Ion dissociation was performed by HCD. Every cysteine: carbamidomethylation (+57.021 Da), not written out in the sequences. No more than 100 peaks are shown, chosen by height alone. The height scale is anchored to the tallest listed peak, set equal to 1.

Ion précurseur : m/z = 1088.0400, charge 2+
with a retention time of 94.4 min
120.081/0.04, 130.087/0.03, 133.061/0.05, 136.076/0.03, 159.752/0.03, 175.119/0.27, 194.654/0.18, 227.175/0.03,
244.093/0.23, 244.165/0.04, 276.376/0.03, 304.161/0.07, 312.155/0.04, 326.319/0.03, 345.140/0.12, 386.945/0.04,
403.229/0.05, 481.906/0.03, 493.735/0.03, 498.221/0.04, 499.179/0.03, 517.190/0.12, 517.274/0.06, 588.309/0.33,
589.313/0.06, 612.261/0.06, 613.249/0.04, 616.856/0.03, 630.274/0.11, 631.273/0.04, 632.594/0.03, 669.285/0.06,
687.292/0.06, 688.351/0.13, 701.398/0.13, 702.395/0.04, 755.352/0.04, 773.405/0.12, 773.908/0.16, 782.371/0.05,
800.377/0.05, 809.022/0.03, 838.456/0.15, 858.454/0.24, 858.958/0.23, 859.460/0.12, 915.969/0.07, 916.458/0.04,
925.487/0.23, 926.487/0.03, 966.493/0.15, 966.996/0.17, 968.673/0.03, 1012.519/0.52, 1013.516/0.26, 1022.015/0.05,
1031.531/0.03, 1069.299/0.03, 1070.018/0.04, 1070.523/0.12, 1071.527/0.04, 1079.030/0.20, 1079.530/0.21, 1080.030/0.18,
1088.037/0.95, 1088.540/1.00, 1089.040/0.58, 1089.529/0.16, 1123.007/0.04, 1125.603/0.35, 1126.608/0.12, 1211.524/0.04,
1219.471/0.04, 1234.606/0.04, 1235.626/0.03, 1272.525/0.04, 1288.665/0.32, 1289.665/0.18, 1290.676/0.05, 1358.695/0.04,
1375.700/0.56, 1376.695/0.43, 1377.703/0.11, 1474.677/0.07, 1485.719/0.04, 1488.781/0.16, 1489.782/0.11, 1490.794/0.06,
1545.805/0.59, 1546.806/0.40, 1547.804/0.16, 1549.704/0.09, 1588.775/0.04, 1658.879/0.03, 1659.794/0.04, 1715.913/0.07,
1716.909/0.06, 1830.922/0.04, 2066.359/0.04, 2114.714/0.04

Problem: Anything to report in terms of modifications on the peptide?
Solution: None to report.

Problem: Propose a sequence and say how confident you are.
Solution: DQTDGLGLSYLSSHIANVER (prob. 0.99)

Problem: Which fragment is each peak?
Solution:
1088.540	p 2+ M+1
1088.037	p 2+
1545.805	y14
1089.040	p 2+ M+2
1375.700	y12
1012.519	y9
1376.695	y12 M+1
1546.806	y14 M+1
1125.603	y10
588.309	y5
1288.665	y11
175.119	y1
1013.516	y9 M+1
858.454	y16 2+
244.093	b2
925.487	y8
858.958	y16 2+ M+1
1079.530	p-H2O 2+ M+1
1079.030	p-H2O 2+
1289.665	y11 M+1
1080.030	p-H2O 2+ M+2
966.996	y18 2+ M+1
773.908	y14 2+ M+1
1488.781	y13
1547.804	y14 M+2
966.493	y18 2+
838.456	y7
688.351	y12 2+
701.398	y6
517.190	b5
859.460	y16 2+ M+2
1126.608	y10 M+1
773.405	y14 2+
345.140	b3
630.274	b6
1377.703	y12 M+2
1489.782	y13 M+1
304.161	y2
1715.913	y16
1474.677	b14
915.969	y17 2+
687.292	b7
1716.909	y16 M+1
517.274	y4
589.313	y5 M+1
612.261	b6-H2O
1490.794	y13 M+2
669.285	b7-H2O
782.371	b8-H2O
403.229	y3
1022.015	y19-NH3 2+
800.377	b8
1290.676	y11 M+2
1830.922	y17
613.249	b6-NH3
631.273	b6 M+1
702.395	y6 M+1
136.076	imm. Y
926.487	y8 M+1
1658.879	y15
499.179	b5-H2O

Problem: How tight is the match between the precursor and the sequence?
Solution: Theory gives m/z 1088.0375; the error is then +2.3 ppm.

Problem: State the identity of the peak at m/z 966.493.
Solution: m/z 966.493 is assigned as y18 2+, that is, the last 18 residues (TDGLGLSYLSSHIANVER), charge 2+.

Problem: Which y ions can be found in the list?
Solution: y1, y2, y3, y4, y5, y6, y7, y8, y9, y10, y11, y12, y13, y14, y15, y16, y17 and y18.